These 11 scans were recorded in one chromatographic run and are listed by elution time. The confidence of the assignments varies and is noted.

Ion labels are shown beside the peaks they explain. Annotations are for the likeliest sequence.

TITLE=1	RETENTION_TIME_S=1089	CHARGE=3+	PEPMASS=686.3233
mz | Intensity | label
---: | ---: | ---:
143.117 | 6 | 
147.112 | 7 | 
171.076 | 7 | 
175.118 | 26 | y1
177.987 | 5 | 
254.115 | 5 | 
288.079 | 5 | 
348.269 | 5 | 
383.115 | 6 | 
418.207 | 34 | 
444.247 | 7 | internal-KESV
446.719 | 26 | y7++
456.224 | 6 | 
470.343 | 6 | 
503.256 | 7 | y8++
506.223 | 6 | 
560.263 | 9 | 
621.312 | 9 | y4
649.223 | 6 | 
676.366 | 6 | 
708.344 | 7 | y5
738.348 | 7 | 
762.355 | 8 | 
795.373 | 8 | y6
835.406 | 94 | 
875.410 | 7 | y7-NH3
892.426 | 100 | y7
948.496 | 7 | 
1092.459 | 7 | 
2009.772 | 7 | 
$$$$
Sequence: QSDDYKESVLPSSC[+57.0215]TK[+57.0215]R (prob. 25%); else [+57.0215]-QSDDYKESVLPSSC[+57.0215]TKR (prob. 5%); else another sequence or form (prob. 70%)
Same sequence; the site is what is uncertain.

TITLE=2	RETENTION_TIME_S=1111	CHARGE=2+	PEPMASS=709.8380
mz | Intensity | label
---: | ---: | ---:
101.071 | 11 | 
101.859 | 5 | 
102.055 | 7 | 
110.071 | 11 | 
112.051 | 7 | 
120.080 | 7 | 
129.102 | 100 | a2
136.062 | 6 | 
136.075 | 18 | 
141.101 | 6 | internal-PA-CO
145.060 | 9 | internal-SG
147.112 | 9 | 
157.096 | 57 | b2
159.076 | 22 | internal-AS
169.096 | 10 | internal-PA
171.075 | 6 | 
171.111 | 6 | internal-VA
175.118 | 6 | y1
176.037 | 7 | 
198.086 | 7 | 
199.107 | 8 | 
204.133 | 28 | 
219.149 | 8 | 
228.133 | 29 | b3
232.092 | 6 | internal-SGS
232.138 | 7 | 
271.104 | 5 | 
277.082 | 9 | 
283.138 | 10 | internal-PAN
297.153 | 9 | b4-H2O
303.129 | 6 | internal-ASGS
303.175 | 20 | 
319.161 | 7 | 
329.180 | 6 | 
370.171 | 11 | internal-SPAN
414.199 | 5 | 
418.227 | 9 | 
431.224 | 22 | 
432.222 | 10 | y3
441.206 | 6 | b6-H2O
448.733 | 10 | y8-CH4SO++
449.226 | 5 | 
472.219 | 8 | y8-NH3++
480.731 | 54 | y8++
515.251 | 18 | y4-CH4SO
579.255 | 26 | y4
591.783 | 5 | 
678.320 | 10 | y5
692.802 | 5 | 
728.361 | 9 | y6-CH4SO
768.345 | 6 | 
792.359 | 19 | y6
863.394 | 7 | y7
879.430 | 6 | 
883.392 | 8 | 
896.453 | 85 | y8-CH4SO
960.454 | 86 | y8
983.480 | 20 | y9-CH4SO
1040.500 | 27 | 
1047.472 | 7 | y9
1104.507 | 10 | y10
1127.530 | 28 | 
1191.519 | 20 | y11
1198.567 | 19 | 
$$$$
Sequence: GVASGSPANVM[+15.9949]E[+57.0215]AR (prob. 45%); else another sequence or form (prob. 55%)

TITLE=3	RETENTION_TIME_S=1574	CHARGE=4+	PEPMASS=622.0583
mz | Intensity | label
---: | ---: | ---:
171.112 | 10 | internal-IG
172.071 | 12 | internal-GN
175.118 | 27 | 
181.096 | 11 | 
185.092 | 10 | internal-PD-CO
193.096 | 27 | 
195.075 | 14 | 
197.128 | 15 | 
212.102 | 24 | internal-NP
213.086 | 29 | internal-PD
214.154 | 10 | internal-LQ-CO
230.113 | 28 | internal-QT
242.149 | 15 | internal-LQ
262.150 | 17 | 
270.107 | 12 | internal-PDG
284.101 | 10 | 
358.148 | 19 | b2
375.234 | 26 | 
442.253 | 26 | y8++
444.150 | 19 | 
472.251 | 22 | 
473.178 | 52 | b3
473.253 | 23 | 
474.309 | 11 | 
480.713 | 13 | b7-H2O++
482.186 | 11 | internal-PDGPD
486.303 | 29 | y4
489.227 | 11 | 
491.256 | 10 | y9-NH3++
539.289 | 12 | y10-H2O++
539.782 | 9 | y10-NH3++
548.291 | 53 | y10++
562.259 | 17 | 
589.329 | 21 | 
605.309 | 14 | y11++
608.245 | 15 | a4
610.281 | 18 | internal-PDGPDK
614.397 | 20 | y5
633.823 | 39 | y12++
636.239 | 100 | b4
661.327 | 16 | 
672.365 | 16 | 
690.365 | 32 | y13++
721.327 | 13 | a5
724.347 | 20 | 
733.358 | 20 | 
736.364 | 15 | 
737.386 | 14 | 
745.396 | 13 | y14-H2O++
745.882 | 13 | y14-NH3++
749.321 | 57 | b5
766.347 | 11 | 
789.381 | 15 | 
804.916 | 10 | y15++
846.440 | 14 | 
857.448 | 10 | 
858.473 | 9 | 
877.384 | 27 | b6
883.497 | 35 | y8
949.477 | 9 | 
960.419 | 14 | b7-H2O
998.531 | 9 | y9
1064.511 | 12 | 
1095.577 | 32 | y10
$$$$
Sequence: YH[+57.0215]DYLQTQIGNPDGPDKPNKK (prob. 35%); else [+57.0215]-YHDYLQTQIGNPDGPDKPNKK (prob. 30%); else another sequence or form (prob. 35%)
Same sequence; the site is what is uncertain.

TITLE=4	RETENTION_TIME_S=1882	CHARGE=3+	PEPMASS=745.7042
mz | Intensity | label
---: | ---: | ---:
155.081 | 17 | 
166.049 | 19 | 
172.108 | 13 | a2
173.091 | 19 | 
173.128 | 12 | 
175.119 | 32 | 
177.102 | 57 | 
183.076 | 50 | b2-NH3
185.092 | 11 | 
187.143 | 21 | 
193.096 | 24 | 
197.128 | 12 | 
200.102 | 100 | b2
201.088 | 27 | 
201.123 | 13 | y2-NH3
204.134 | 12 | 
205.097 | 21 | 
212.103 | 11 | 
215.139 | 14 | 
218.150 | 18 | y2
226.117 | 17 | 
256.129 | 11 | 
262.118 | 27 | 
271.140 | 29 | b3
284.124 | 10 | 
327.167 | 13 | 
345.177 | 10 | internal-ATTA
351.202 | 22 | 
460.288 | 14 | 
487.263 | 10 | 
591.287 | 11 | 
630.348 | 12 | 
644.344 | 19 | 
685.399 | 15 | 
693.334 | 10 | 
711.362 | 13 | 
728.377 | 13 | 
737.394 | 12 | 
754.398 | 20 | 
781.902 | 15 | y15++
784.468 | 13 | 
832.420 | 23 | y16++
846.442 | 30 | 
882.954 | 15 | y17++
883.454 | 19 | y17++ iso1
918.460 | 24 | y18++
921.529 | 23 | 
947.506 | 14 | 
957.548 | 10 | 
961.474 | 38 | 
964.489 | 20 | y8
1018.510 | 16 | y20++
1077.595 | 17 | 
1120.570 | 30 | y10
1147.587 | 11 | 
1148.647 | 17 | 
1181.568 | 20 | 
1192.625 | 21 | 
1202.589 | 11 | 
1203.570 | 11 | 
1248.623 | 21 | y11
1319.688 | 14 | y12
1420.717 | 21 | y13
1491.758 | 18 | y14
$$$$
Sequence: AQAEATTAATAQGVAD[+57.0215]REAFAK (prob. 35%); else AQAEATTAATAQGVADRE[+57.0215]AFAK (prob. 35%); else another sequence or form (prob. 30%)
Same sequence; the site is what is uncertain.

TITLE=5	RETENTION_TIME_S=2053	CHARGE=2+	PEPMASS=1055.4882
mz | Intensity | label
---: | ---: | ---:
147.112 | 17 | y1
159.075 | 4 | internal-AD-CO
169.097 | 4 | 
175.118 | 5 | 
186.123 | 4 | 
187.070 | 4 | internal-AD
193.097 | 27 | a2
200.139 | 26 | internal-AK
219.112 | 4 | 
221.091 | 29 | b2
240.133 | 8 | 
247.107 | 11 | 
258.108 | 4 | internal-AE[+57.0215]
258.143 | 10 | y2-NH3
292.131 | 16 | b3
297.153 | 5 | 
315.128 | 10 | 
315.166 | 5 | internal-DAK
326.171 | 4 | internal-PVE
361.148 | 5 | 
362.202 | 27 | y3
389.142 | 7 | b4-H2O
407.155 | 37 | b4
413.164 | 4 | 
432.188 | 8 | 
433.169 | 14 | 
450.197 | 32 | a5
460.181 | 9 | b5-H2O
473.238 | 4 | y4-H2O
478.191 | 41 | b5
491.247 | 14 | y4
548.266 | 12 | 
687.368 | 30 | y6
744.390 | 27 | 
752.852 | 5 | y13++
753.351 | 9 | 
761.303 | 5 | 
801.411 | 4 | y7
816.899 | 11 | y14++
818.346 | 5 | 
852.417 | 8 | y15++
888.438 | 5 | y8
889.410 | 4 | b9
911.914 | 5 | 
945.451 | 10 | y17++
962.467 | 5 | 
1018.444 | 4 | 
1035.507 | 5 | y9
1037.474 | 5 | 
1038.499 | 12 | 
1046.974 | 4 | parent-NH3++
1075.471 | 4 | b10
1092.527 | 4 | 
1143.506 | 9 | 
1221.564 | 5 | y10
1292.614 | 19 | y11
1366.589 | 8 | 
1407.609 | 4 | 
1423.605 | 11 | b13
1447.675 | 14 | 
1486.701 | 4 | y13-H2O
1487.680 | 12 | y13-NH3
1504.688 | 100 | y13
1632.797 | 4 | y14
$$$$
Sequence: GYADAKPDAE[+57.0215]FSNPVESQK (prob. 75%); else another sequence or form (prob. 25%)

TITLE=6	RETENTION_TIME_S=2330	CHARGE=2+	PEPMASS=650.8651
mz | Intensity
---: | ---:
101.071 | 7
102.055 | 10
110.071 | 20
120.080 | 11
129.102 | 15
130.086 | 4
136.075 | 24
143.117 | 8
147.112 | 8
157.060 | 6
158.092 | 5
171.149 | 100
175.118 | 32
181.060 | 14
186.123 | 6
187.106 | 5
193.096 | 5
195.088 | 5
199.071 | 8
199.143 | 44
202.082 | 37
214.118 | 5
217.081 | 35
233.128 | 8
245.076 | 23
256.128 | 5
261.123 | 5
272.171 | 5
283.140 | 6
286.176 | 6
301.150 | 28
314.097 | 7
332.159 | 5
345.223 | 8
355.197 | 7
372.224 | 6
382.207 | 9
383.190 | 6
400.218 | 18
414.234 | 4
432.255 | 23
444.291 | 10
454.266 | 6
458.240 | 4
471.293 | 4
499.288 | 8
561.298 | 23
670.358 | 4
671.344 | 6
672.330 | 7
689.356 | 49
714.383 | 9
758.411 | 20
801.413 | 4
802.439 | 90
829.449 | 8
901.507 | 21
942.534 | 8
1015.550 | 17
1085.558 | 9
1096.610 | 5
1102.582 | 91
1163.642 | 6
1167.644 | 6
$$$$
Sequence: not identified

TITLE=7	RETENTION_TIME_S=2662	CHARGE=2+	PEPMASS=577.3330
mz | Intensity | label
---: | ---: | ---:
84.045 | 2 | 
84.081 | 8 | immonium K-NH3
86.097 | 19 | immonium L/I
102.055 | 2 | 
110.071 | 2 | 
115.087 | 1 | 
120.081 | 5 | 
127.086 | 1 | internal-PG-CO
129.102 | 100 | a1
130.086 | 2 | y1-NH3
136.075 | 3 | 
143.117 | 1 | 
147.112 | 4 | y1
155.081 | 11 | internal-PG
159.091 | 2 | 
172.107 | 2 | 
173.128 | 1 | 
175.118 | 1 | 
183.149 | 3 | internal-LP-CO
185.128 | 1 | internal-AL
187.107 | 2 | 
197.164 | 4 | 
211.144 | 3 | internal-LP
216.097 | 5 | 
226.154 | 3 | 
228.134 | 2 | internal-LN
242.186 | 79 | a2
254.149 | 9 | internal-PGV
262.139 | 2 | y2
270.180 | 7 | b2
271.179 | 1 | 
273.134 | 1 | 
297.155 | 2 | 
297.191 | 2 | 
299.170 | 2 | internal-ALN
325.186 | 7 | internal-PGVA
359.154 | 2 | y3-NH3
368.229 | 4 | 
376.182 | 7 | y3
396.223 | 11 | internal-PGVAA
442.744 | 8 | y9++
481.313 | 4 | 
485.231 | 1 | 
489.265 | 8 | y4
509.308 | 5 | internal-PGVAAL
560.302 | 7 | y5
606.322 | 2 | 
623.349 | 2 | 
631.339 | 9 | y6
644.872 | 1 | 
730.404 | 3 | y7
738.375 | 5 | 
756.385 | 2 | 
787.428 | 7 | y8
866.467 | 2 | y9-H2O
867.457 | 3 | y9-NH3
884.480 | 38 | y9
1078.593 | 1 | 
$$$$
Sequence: [+57.0215]-VLPGVAALNDK (prob. 65%); else another sequence or form (prob. 35%)

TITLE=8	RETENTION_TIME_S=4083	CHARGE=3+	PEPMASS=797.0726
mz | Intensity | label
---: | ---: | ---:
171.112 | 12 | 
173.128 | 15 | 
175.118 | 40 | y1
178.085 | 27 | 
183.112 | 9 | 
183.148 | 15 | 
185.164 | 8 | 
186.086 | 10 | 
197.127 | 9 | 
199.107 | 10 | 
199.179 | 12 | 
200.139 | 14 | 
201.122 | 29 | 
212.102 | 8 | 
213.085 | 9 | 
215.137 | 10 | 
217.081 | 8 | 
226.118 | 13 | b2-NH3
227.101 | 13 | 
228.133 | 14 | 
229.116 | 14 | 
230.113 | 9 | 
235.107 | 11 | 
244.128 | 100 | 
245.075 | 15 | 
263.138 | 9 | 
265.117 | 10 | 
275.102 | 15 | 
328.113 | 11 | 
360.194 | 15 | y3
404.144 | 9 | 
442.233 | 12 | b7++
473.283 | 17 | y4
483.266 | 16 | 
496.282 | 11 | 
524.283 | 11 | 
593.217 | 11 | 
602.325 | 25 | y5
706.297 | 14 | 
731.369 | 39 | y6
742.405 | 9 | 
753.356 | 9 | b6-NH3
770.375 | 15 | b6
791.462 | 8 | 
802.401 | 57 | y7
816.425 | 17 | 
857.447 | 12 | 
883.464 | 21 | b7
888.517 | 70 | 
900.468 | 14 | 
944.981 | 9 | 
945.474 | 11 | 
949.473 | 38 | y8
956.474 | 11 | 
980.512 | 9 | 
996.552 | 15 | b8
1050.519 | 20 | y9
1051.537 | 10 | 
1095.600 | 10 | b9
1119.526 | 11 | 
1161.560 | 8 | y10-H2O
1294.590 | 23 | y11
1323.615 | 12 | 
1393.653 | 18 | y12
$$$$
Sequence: NKD[+57.0215]LQNLLVDETFAEEINAR (prob. 55%); else [+57.0215]-NKDLQNLLVDETFAEEINAR (prob. 5%); else another sequence or form (prob. 40%)
Same sequence; the site is what is uncertain.

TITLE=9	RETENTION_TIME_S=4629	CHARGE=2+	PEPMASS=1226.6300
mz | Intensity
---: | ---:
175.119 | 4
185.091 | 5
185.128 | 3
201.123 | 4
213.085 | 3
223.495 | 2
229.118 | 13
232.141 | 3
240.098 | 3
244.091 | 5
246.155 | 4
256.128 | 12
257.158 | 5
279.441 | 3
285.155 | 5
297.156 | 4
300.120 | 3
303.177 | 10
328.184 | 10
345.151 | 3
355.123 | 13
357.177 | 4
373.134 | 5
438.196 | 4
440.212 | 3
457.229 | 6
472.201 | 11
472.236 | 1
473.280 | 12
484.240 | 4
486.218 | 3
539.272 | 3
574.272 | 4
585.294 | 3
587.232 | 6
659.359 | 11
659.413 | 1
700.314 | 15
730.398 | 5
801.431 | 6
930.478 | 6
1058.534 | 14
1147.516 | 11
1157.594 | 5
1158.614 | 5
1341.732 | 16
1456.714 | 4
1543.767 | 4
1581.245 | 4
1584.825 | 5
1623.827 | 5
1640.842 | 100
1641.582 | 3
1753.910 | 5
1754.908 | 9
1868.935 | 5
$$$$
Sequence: unknown

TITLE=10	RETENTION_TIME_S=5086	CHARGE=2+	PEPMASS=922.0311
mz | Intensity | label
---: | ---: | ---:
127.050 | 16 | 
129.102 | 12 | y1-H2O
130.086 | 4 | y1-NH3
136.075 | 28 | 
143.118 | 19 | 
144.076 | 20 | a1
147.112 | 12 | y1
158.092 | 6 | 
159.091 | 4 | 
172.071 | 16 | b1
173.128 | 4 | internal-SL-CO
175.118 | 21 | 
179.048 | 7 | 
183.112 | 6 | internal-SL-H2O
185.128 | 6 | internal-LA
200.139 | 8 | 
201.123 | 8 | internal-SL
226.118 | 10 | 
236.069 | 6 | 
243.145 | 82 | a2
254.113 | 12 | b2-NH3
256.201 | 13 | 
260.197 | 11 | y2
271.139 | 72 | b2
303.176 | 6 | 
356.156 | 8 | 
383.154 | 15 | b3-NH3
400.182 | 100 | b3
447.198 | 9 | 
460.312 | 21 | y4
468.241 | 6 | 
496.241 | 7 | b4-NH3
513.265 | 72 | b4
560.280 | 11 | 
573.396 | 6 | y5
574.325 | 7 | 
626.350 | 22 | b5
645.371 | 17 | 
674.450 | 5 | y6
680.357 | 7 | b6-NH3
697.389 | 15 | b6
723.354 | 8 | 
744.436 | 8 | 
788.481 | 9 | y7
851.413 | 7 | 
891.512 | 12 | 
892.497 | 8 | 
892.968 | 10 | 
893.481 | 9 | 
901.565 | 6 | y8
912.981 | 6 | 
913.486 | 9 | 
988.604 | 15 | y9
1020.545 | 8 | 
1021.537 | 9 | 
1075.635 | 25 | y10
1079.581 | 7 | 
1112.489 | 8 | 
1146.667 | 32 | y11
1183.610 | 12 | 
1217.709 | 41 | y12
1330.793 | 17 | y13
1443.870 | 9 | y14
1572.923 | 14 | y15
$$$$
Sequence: [+57.0215]-NVELLAASSLNTLSILK (prob. 75%); else another sequence or form (prob. 25%)

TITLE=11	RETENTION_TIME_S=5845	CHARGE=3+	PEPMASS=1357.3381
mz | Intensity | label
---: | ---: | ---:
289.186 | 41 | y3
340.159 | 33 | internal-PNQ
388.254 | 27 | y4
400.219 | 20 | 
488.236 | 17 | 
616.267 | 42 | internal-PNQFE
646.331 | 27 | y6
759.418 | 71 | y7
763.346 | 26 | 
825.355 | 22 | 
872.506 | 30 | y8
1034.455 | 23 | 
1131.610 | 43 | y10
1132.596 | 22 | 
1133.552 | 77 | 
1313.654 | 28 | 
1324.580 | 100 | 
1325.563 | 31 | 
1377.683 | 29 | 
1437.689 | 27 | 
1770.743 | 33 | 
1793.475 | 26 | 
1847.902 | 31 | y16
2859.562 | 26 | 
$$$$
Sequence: EVAPNQFEFAPLYGTNTTQIDQNIM[+15.9949]VMQIIEEVAAK as its M+1 isotope (prob. 55%); else another sequence or form (prob. 45%)

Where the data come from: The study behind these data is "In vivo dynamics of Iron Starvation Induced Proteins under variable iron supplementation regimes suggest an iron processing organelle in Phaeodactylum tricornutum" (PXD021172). Species: Phaeodactylum tricornutum. Experimental condition: material: cells. For digestion, trypsin was used. Mass spectrometer: Q Exactive Plus.